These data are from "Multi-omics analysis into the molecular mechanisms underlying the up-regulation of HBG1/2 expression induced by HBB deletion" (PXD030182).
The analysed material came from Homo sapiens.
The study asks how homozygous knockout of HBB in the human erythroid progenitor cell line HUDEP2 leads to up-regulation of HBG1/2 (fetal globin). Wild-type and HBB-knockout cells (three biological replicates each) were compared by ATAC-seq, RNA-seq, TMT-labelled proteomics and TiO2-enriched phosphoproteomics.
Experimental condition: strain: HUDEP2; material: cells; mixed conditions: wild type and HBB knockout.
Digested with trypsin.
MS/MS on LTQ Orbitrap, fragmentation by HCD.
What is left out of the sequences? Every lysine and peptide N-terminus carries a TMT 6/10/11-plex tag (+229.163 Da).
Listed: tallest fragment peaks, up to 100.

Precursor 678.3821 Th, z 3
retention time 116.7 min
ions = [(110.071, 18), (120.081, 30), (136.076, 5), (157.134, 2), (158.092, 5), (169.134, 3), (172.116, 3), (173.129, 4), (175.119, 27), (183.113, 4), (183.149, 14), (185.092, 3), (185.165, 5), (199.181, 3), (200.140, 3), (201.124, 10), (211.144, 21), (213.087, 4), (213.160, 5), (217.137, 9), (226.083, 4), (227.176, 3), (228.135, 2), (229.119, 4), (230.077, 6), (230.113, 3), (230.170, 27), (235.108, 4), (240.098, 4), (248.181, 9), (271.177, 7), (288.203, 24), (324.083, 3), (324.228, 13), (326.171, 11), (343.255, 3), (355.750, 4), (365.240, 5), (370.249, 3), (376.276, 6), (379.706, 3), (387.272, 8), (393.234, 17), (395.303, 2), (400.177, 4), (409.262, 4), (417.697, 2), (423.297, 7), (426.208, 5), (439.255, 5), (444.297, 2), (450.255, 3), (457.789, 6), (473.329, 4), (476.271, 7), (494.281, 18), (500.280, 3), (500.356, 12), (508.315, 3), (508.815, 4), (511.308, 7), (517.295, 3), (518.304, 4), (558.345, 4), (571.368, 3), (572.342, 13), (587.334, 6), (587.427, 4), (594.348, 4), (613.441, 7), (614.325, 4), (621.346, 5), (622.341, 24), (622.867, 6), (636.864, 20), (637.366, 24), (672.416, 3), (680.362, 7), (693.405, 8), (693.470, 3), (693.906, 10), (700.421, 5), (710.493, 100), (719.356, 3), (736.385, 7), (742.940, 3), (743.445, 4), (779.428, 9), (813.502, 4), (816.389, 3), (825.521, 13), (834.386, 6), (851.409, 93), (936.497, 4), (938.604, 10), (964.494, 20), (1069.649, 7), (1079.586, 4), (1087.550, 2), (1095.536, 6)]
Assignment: YTQNDLMIDPLIVLR, 0.99
Explained intensity: 65%; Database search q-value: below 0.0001; From protein: Integrator complex subunit 2 (INTS2, Q9H0H0); Location: 848-862; Species: Homo sapiens; Precursor neutral mass: 2032.124 Da; Residues whose order the peaks leave open: none
Marked peaks:
  175.12 y1 +R
  288.20 y2 +L
  387.27 y3 +V
  500.36 y4 +I
  613.44 y5 +L
  710.49 y6 +P
  355.75 y6^2+
  825.52 y7 +D
  938.60 y8 +I
  1069.65 y9 +M
  393.23 b1 +Y
  494.28 b2 +T
  622.34 b3 +Q
  736.39 b4 +N
  851.41 b5 +D
  964.49 b6 +L
  1095.54 b7 +M
  158.09 y1-NH3
  271.18 y2-NH3
  370.25 y3-NH3
  693.47 y6-NH3
  476.27 b2-H2O
  719.36 b4-NH3
  834.39 b5-NH3
  365.24 a1
  594.35 a3
  936.50 a6
  183.15 internal PL-CO
  185.09 internal DP-CO
  185.17 internal IV-CO
  199.18 internal LI-CO
  201.12 internal DL-CO
  211.14 internal PL
  213.09 internal DP
  213.16 internal IV
  227.18 internal LI
  229.12 internal DL
  230.08 internal ND
  230.11 internal TQ
  324.23 internal PLI
  326.17 internal IDP
  423.30 internal PLIV
  439.26 internal IDPL
  136.08 Y immonium
  230.17 cleaved tag